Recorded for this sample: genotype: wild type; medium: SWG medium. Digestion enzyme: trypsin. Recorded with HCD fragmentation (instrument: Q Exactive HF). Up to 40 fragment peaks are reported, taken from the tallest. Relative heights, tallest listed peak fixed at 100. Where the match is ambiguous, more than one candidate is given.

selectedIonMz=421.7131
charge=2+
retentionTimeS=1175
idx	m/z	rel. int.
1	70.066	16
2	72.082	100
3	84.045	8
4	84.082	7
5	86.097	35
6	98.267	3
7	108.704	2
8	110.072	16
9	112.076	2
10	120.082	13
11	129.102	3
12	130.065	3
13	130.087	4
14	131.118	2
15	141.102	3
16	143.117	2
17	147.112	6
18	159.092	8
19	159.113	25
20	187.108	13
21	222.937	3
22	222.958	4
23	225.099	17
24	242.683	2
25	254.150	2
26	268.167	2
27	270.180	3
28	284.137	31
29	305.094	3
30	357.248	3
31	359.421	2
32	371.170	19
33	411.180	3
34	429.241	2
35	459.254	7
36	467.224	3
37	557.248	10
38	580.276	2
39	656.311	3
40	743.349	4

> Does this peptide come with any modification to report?
No modifications to list.

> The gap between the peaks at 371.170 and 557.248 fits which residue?
The gap comes to 186.078. The residue that fits is tryptophan (W), residue mass 186.079.

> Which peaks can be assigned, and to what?
72.082 immonium V, 84.045 immonium Q-NH3, 110.072 immonium H, 159.092 immonium W, 159.113 a2, 187.108 b2, 225.099 internal SH, 268.167 b3-H2O, 284.137 y2, 371.170 y3, 411.180 internal WSH, 557.248 y4, 656.311 y5, 743.349 y6

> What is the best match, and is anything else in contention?
VSVWSHQ
Match probability: 0.98

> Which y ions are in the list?
y2, y3, y4, y5 and y6.

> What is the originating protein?
Thiol methyltransferase (SMACR_08373, A0A8S8ZQP5), residues 300 to 306.